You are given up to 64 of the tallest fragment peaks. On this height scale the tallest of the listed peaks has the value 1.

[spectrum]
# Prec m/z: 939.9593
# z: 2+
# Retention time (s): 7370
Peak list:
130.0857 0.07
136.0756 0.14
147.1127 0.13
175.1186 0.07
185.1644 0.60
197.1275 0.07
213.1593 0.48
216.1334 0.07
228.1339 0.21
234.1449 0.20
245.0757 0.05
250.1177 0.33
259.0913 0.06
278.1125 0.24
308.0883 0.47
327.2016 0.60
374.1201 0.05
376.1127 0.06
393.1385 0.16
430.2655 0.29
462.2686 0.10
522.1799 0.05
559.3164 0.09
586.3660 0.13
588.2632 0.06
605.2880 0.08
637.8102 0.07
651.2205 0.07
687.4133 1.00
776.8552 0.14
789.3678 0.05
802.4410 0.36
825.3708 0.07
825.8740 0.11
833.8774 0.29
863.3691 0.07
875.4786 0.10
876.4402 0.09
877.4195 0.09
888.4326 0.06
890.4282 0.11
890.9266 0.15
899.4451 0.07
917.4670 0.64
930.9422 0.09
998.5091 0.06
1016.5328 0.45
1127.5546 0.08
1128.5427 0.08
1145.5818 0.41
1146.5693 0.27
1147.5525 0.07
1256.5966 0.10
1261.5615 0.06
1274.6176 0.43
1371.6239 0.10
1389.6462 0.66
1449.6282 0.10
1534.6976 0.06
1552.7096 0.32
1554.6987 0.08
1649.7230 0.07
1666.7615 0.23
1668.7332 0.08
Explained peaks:
y6+ 687.4133
y12+ 1389.6462
y8+ 917.4670
b3+ 327.2016
a2+ 185.1644
b2+ 213.1593
y9+ 1016.5328
y11+ 1274.6176
y10+ 1145.5818
y7+ 802.4410
int(NY-CO) 250.1177
y13+ 1552.7096
y14++ 833.8774
y4+ 430.2655
int(NY) 278.1125
y14+ 1666.7615
int(LN) 228.1339
y2+ 234.1449
int(NYD) 393.1385
y15++ 13C 890.9266
y13++ 776.8552
imm. Y 136.0756
y1+ 147.1127
y5+ 586.3660
y14-NH3++ 13C 825.8740
y15++ 890.4282
y11-H2O+ 1256.5966
y12-H2O+ 1371.6239
prec-H2O++ 930.9422
b5+ 605.2880
y10-H2O+ 1127.5546
y10-NH3+ 1128.5427
b7+ 863.3691
y14-NH3++ 825.3708
y14-NH3+ 1649.7230
y8-H2O+ 899.4451
int(PV) 197.1275
y2-H2O+ 216.1334
y1-NH3+ 130.0857
y11++ 637.8102
y13-H2O+ 1534.6976
int(EE) 259.0913
b5-NH3+ 588.2632
int(DE) 245.0757
int(DEE) 374.1201
int(NYDE) 522.1799
Top candidate: VLNYDEEVDDTRPVSK 99%
Modified residues: none | Molecular formula: C80H127N21O31 | Calculated mass: 1877.9007 Da | Precursor error: +1.8 ppm | Bond coverage: 14 of 15 | Organism: Danio rerio

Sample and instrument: Sample organism: Danio rerio. The sample: material: whole brain homogenate. Proteolysis: trypsin. The instrument was Q Exactive.